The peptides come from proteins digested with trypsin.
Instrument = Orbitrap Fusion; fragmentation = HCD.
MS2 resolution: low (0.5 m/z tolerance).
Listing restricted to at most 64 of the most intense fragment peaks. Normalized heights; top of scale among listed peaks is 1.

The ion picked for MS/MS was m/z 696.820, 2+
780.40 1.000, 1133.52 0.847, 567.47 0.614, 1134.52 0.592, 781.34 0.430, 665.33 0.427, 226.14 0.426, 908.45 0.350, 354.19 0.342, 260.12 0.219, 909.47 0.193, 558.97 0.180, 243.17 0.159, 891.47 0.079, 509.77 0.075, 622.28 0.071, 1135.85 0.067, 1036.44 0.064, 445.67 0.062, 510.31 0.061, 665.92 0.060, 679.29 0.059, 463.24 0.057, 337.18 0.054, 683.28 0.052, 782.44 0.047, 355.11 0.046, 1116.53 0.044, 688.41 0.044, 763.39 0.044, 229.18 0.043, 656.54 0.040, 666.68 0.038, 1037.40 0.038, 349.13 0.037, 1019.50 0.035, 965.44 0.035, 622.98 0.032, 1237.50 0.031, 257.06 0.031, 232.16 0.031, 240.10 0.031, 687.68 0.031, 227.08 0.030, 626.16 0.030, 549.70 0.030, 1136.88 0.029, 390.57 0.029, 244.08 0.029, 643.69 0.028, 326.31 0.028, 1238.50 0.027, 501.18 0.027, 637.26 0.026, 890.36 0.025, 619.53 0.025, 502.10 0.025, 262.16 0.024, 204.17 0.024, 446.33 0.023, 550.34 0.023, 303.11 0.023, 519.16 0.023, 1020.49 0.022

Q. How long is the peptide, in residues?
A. 12 amino acid residues.

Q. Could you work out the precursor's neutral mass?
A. 1391.625 Da [(m/z − 1.00728) × 2].

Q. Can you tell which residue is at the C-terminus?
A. Arginine (R)

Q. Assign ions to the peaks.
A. 780.40 y7; 1133.52 y10; 567.47 y10++; 1134.52 y10 13C; 781.34 y7 13C; 908.45 y8; 260.12 b2; 909.47 y8 13C; 243.17 b2-NH3; 891.47 y8-NH3; 1036.44 y9; 463.24 y4; 683.28 y6; 1116.53 y10-NH3; 763.39 y7-NH3; 1037.40 y9 13C; 349.13 y3; 1019.50 y9-NH3; 232.16 a2; 626.16 y5; 890.36 y8-H2O; 262.16 y2; 1020.49 y9-NH3 13C

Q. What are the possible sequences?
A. MQPQQPGYNSSR
Confidence: 99%

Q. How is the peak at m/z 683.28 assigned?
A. Identity of m/z 683.28: y6 - the last 6 residues (GYNSSR), charge 1+.

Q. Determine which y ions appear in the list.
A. y2, y3, y4, y5, y6, y7, y8, y9 and y10.

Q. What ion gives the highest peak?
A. Peak at m/z 780.40, assigned y7: the last 7 residues (PGYNSSR), charge 1+.

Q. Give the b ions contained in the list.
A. b2.